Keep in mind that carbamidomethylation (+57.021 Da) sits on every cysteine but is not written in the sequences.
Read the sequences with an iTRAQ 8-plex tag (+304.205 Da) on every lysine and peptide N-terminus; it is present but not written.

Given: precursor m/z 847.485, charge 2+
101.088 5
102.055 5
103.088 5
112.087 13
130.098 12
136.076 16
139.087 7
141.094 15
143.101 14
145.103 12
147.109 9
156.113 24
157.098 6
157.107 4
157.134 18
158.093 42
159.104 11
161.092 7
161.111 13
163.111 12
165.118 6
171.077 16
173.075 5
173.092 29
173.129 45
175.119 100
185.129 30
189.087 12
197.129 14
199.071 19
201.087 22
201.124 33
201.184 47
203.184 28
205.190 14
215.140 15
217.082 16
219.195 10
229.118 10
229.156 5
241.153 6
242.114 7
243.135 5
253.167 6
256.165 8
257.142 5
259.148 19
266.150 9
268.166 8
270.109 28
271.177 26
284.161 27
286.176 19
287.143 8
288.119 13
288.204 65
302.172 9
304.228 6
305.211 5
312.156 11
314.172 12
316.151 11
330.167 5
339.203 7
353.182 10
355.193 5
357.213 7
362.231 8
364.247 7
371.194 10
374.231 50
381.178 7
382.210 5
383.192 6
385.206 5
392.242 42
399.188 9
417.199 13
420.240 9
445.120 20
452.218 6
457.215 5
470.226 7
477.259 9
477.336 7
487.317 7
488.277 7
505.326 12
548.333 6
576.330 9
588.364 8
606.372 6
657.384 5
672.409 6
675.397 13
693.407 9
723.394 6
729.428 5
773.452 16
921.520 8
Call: SLTSLDTALAELR, very high
PTMs: only the fixed ones
Elemental formula: C66[13C]7H128N19[15N]O25
Matched intensity: 41%
Bond coverage: 9 of 12
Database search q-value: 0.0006
Source protein: SH3 domain-binding protein 1 (Sh3bp1, D3ZFJ3)
Position in protein: 241-253
Ion assignments:
102.055	immonium E
112.087	immonium R-NH3
157.107	y1-H2O
158.093	y1-NH3
175.119	y1
256.165	internal-ALA
268.166	internal-TAL-H2O
270.109	internal-DTA-H2O
271.177	y2-NH3
284.161	internal-LTS-H2O
286.176	internal-TAL
288.119	internal-DTA
288.204	y2
302.172	internal-LTS
305.211	whole tag
312.156	internal-LDT-H2O
314.172	internal-LAE
316.151	internal-SLD
330.167	internal-LDT
357.213	internal-TALA
364.247	a1
385.206	internal-ALAE
392.242	b1
417.199	internal-TSLD
477.336	a2
487.317	b2-H2O
488.277	y4
505.326	b2
588.364	b3-H2O
606.372	b3
672.409	y6
675.397	b4-H2O
693.407	b4
773.452	y7
921.520	b6

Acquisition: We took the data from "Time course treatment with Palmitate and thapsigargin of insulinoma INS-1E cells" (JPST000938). The material is from Rattus rattus. Sample details: material: INS-1E insulinoma cells; strain: INS-1E. Digested with trypsin. Precursors were fragmented using HCD; instrument: LTQ Orbitrap Velos.